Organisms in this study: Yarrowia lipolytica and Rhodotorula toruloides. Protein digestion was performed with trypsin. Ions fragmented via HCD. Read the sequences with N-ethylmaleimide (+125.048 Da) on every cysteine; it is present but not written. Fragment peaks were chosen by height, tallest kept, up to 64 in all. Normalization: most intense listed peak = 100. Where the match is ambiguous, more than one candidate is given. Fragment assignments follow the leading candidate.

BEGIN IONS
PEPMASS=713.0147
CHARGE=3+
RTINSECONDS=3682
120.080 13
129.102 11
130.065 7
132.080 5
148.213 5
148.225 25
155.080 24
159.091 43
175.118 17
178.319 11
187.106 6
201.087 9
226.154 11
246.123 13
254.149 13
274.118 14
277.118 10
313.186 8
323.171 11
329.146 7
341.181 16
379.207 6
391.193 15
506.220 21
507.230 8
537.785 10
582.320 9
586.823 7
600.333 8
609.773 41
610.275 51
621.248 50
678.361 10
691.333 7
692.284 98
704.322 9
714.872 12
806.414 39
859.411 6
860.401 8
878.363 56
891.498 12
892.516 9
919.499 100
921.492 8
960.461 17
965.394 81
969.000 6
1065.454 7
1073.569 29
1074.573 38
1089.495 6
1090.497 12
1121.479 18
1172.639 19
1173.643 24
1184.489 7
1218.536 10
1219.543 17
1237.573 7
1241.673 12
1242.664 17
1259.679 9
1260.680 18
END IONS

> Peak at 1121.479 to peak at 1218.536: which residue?
Measured gap 97.057 versus residue mass 97.053: a match to proline (P).

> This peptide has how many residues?
20 residues.

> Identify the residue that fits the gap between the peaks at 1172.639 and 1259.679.
Observed difference: 87.040. Matching residue: serine (S). Residue mass: 87.032.

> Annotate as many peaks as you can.
- 175.118: y1+
- 391.193: y3+
- 506.220: y4+
- 621.248: y5+
- 692.284: y6+
- 878.363: y7+
- 965.394: y8+
- 1121.479: y10+
- 1218.536: y11+
- 609.773: y11++
- 201.087: b2+
- 329.146: b3+
- 678.361: b6+
- 806.414: b8+
- 919.499: b9+
- 1073.569: b11+
- 1172.639: b12+
- 586.823: b12++
- 1259.679: b13+
- 960.461: y18-NH3++
- 1241.673: b13-H2O+
- 714.872: b14-NH3++
- 891.498: a9+
- 155.080: internal PG
- 187.106: internal VS
- 246.123: internal SW-CO
- 254.149: internal PGV
- 274.118: internal SW
- 341.181: internal PGVS
- 379.207: internal IHGA
- 159.091: immonium W
- 610.275: y11++ M+1
- 1074.573: b11+ M+1
- 1173.643: b12+ M+1

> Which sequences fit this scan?
AEQVIHGALPGVSWADDSER
Reliability: almost certain
Not ruled out: none

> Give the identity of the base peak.
The m/z 919.499 peak is b9+, meaning the first 9 residues (AEQVIHGAL), charge 1+.

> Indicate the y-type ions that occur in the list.
y1, y3, y4, y5, y6, y7, y8, y10 and y11.

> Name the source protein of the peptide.
PrpF protein (FGENESH: predicted gene_16.120, A0A0K3CQF9, Rhodotorula toruloides), residues 76 to 95.

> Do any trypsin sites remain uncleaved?
No.